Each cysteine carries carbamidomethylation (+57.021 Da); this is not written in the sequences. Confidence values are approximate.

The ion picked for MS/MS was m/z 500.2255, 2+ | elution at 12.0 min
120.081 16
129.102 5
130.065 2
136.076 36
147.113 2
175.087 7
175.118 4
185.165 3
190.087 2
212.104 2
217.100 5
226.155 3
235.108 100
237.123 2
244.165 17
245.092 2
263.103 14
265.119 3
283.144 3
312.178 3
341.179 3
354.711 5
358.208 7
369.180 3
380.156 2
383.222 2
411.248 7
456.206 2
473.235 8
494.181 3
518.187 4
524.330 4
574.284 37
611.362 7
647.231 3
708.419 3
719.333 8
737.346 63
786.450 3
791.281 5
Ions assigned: 147.113 y1, 244.165 y2, 358.208 y3, 473.235 y4, 237.123 y4²⁺, 574.284 y5, 737.346 y6, 369.180 y6²⁺, 263.103 b2, 129.102 y1-H2O, 226.155 y2-H2O, 341.179 y3-NH3, 456.206 y4-NH3, 719.333 y6-H2O, 245.092 b2-H2O, 235.108 a2, 212.104 internal-NP, 265.119 internal-YT, 120.081 immonium F, 136.076 immonium Y
Match: DFYTDNPK 99%
Formula: C45H62N10O16
Mass error: +1.9 ppm
Explained intensity: 81%
Bonds covered: 6 of 7
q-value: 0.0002
Residues whose order the peaks leave open: D1-F2

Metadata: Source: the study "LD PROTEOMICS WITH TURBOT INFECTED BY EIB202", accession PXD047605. organism=Scophthalmus maximus. The sample: material: liver lipid droplets; time: 48 hours post-injection; treatment: PBS injection (control). Digestion: trypsin. Note that the data were acquired on Q Exactive HF with HCD fragmentation.